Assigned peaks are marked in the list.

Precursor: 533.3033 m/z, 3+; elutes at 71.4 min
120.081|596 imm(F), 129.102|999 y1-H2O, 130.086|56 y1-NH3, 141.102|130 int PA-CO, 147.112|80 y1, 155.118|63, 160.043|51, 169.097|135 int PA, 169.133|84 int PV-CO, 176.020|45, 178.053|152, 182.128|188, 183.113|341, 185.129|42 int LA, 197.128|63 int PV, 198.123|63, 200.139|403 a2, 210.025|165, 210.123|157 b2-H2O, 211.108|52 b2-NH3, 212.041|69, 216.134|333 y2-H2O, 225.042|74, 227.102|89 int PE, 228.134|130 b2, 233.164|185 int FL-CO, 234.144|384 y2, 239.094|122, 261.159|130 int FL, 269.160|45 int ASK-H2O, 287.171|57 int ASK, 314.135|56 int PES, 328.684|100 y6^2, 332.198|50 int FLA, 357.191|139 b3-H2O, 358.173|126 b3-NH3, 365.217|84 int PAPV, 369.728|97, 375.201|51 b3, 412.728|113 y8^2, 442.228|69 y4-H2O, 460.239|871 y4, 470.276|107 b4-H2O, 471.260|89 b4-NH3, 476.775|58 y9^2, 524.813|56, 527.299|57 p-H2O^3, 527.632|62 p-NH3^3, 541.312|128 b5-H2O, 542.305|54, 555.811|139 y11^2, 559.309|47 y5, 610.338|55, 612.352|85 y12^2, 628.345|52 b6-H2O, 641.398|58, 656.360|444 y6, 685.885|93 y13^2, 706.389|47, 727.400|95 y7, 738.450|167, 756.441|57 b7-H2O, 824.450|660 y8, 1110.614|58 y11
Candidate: QVFLASKPAPVPESK
Confidence: 99%
Could also be: none
Mods: none | Mass error: +0.3 ppm | Backbone bonds with an ion: 11 of 14 | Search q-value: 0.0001 | Observed mass: 1596.888 Da | Residues the ladder does not order: Q1-V2, A5-S6, P12-E13

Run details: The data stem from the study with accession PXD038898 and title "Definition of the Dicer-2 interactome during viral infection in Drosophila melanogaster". Sample origin: Drosophila melanogaster. Conditions of this sample: material: whole adult flies; extract: anti-GFP immunoprecipitate. Proteolysis was carried out with trypsin. Instrument = Q Exactive.